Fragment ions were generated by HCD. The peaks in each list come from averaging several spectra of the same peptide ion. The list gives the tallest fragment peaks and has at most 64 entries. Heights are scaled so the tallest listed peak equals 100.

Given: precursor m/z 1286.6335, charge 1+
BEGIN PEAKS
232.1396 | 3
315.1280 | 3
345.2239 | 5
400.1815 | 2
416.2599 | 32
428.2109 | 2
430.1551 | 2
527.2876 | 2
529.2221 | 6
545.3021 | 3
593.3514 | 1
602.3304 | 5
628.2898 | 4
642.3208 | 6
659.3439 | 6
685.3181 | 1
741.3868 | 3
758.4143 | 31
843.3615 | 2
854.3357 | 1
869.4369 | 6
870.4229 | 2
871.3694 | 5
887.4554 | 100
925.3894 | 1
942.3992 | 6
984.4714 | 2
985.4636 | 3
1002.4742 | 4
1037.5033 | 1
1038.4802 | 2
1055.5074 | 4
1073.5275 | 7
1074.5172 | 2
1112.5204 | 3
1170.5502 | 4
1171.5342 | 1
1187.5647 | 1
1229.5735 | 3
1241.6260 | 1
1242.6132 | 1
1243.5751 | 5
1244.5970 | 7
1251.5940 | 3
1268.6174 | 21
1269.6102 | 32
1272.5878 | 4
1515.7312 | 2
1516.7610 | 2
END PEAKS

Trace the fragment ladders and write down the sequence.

Precursor m/z = 1286.6335, charge = 1+, neutral mass = 1285.626 Da.

y series, read from the C-terminus, starting from water plus a proton (19.018):
y2 232.1396: +213.1218 = possibly G + R, or N + V (order not shown)
y3 345.2239: +113.0843 = L/I
y4 416.2599: +71.0360 = A
y5 545.3021: +129.0422 = E
y6 602.3304: +57.0283 = G
y7 659.3439: +57.0135 = G
y8 758.4143: +99.0704 = V
y9 887.4554: +129.0411 = E
y10 1002.4742: +115.0188 = D
y11 1073.5275: +71.0533 = A
y12 1187.5647: +114.0372 = N
Gap between the last y ion and the whole peptide (MH+): 99.07 = V

Starting from a proton (1.007), the b series reads from the N-terminus:
b ion 400.1815: +399.1742 = a stretch that the mass alone does not identify
b ion 529.2221: +129.0406 = E
b ion 628.2898: +99.0677 = V
b ion 685.3181: +57.0283 = G
b ion 871.3694: +186.0513 = possibly A + D, or E + G (order not shown)
b ion 942.3992: +71.0298 = A
b ion 1112.5204: +170.1212 = possibly A + V, or G + L/I (order not shown)
Going from the last b ion to the whole peptide (MH+ minus water): 156.10 = R

Between the cleavages of b 1112.5204 and y 232.1396, by the precursor mass: 57.02 = G

VNADEVGGEALGR is the matched peptide, and its calculated mass is 1285.626 Da. The mass differences alone cannot distinguish L from I.

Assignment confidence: 99%
Identified fragments: y2 (232.1396), y3 (345.2239), y4 (416.2599), y5 (545.3021), y6 (602.3304), y7 (659.3439), y8 (758.4143), y9 (887.4554), y10 (1002.4742), y11 (1073.5275), y12 (1187.5647), b4 (400.1815), b5 (529.2221), b6 (628.2898), b7 (685.3181), b9 (871.3694), b10 (942.3992), b11 (1055.5074), b12 (1112.5204), y7-17 (642.3208), y8-17 (741.3868), y9-18 (869.4369), y9-17 (870.4229), y10-18 (984.4714), y10-17 (985.4636), y12-17 (1170.5502), b9-17 (854.3357), b10-17 (925.3894), b11-18 (1037.5033), b11-17 (1038.4802), precursor-18 (1268.6174), precursor-17 (1269.6102), int(GGEA) (315.1280), int(NADE) (430.1551), y11 13C (1074.5172), y12-17 13C (1171.5342)